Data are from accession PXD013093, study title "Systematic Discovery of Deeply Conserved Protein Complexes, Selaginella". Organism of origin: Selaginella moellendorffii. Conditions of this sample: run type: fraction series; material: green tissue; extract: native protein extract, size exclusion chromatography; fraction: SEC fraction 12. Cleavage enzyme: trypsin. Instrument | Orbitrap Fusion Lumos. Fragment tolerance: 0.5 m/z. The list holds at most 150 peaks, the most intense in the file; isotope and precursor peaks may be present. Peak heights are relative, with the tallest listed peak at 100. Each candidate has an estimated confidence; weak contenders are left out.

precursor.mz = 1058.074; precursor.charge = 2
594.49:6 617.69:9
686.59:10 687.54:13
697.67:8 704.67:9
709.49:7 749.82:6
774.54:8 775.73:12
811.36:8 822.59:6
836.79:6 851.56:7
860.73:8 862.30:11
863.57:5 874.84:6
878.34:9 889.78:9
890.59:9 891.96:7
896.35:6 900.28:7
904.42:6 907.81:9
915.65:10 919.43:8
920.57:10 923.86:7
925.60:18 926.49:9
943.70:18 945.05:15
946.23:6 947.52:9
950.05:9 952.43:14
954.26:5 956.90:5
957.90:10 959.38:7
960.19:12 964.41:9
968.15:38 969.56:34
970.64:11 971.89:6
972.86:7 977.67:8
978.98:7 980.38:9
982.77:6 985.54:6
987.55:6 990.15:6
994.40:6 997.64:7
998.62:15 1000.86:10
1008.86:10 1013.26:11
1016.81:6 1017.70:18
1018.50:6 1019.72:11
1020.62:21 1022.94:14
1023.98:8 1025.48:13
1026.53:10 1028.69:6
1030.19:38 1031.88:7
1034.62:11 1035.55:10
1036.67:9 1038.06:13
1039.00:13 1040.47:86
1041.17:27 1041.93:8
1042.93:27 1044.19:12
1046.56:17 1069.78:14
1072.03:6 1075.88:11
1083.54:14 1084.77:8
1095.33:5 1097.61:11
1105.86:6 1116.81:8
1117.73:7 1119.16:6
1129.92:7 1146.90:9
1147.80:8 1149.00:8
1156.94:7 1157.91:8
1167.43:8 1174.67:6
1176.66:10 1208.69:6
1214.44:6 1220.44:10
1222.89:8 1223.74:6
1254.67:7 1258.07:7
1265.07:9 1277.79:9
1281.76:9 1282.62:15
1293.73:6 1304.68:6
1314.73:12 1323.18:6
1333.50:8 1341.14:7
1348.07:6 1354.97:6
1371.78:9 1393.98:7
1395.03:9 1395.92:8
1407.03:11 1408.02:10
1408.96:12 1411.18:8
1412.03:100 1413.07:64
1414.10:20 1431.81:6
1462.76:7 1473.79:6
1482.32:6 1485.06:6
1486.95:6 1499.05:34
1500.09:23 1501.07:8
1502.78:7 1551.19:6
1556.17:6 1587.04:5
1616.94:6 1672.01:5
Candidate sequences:
  YLLNLSPGTSPLDELQINK (confidence 95%)
Modified residues: none
Chemical formula: C95H155N23O31
Calculated mass: 2114.1259 Da
Matched intensity: 20%
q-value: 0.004
Neutral mass: 2114.133 Da
Explained peaks: b5 = 617.69, b6-H2O = 686.59, b6-NH3 = 687.54, b6 = 704.67, y8 = 972.86, b10-H2O = 1028.69, b10 = 1046.56, y9 = 1069.78, y10 = 1156.94, y12 = 1314.73, b13-NH3 = 1354.97, b13 = 1371.78, y13-H2O = 1393.98, y13 = 1412.03, y13 isotope = 1413.07, y14 = 1499.05, y14 isotope = 1500.09